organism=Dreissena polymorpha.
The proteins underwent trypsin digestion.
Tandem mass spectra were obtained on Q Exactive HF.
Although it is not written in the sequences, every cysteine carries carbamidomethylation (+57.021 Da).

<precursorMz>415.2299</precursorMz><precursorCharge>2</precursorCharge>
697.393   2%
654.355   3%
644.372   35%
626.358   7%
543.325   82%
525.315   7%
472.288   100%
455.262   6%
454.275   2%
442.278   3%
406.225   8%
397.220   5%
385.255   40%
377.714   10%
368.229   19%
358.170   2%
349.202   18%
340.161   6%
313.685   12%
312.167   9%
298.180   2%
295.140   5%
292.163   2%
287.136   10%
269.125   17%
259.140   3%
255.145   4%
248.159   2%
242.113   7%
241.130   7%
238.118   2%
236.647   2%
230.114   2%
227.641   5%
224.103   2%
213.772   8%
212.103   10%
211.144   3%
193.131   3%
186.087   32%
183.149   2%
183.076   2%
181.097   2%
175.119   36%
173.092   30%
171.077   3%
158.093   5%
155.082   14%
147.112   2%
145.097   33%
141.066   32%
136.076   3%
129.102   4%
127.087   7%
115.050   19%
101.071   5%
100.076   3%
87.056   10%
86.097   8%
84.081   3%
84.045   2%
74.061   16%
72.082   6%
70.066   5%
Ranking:
* GGATASPLR [0.99]
Modified residues: none; Elemental formula: C34H60N12O12; Monoisotopic mass: 828.4454 Da; Share of listed intensity explained: 82%
Assigned peaks:
697.393   2% y7-H2O
654.355   3% ?
644.372   35% y6
626.358   7% y6-H2O
543.325   82% y5
525.315   7% y5-H2O
472.288   100% y4
455.262   6% y4-NH3
454.275   2% y4-H2O
442.278   3% ?
406.225   8% precursor-H2O++
397.220   5% ?
385.255   40% y3
377.714   10% y8-H2O++
368.229   19% y3-NH3
358.170   2% b5
349.202   18% y7-H2O++
340.161   6% b5-H2O
313.685   12% y6-H2O++
312.167   9% ?
298.180   2% ?
295.140   5% ?
292.163   2% ?
287.136   10% b4
269.125   17% b4-H2O
259.140   3% a4
255.145   4% ?
248.159   2% ?
242.113   7% ?
241.130   7% ?
238.118   2% ?
236.647   2% y4++
230.114   2% internal GAT
227.641   5% y4-H2O++
224.103   2% ?
213.772   8% ?
212.103   10% internal GAT-H2O
211.144   3% internal PL
193.131   3% ?
186.087   32% b3
183.149   2% internal PL-CO
183.076   2% ?
181.097   2% ?
175.119   36% y1
173.092   30% internal AT
171.077   3% ?
158.093   5% a3
155.082   14% internal AT-H2O
147.112   2% ?
145.097   33% internal AT-CO
141.066   32% ?
136.076   3% ?
129.102   4% ?
127.087   7% ?
115.050   19% b2
101.071   5% ?
100.076   3% ?
87.056   10% a2
86.097   8% Imm-L/I
84.081   3% ?
84.045   2% ?
74.061   16% Imm-T
72.082   6% ?
70.066   5% Imm-P